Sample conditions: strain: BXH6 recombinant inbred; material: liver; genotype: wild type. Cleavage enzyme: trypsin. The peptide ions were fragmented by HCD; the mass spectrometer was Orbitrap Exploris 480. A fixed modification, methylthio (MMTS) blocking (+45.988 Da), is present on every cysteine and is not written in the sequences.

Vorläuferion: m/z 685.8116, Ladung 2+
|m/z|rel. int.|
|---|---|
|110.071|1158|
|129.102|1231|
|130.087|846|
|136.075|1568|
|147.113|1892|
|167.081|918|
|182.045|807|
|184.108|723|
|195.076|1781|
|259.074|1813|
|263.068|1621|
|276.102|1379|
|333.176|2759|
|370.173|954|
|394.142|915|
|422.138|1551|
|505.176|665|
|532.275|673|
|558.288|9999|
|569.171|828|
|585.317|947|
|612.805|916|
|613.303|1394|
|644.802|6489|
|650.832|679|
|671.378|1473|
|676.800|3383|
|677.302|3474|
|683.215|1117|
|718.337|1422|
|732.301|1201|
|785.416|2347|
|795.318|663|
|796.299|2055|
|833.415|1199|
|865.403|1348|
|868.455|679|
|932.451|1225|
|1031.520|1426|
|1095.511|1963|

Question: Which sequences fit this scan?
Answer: QM(ox)YM(ox)NLPQGEK
Match probability: 99%
Not ruled out: none

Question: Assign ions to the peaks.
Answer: y1-18 at 129.102 | y1-17 at 130.087 | Imm-Y at 136.075 | y1 at 147.113 | b2-17 at 259.074 | b2 at 276.102 | y3 at 333.176 | b3-17 at 422.138 | y5 at 558.288 | b4-17 at 569.171 | y6 at 671.378 | parent-18^2 at 676.800 | parent-18^2 isotope at 677.302 | b5-17 at 683.215 | y7 at 785.416 | b6-18 at 795.318 | b6-17 at 796.299 | y8-64 at 868.455 | y8 at 932.451 | y9-64 at 1031.520 | y9 at 1095.511

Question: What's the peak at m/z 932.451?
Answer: m/z 932.451 is identified as y8, representing the last 8 residues (MNLPQGEK), charge 1+.

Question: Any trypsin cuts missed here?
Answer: Missed sites: 0.

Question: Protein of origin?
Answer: Glutamine synthetase (Glul, P09606), residues 15 to 25; it is shared, with other genes numbering 1.

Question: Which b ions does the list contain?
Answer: b2.